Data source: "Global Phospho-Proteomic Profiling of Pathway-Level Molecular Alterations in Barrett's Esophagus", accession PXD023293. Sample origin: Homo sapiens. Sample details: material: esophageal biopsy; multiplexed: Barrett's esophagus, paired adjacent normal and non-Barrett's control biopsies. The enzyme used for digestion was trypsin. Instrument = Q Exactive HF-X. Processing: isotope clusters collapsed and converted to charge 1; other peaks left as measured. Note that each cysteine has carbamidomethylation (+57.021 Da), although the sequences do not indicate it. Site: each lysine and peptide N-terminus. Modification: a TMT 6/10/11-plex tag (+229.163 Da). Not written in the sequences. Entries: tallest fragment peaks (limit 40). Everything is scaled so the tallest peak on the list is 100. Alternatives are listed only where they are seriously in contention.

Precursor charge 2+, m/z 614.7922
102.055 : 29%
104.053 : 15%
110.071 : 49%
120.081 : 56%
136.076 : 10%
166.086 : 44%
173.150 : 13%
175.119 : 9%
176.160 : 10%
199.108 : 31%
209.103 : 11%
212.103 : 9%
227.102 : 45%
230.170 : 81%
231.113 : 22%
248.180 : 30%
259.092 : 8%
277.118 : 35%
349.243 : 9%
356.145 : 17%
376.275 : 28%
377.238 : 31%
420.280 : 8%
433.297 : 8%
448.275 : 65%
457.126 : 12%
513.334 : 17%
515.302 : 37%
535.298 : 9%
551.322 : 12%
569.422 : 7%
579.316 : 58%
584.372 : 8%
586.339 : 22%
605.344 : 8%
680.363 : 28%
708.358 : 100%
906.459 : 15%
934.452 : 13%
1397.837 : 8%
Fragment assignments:
| m/z | ion |
|---|---|
| 102.055 | imm. E |
| 104.053 | imm. M |
| 120.081 | imm. F |
| 166.086 | y1 |
| 199.108 | int(EP-CO) |
| 227.102 | int(EP) |
| 230.170 | tag ion |
| 259.092 | int(EE) |
| 277.118 | y2-H2O |
| 349.243 | a1 |
| 356.145 | int(EPE) |
| 377.238 | b1 |
| 420.280 | a2 |
| 448.275 | b2 |
| 551.322 | a3 |
| 579.316 | b3 |
| 680.363 | a4 |
| 708.358 | b4 |
| 906.459 | a6 |
| 934.452 | b6 |
Rank 1: FAMEPEEF
Match confidence: confident
Modified residues: only the fixed ones | Elemental formula: C54[13C]4H82N9[15N]O17S | Precursor mass error: +1.1 ppm | Matched intensity: 68% | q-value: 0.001 | Protein match: Protein disulfide-isomerase A4 (PDIA4, P13667) | Protein positions: 486-493 | Measured neutral mass: 1227.570 Da | Residues whose order the peaks leave open: P5-E6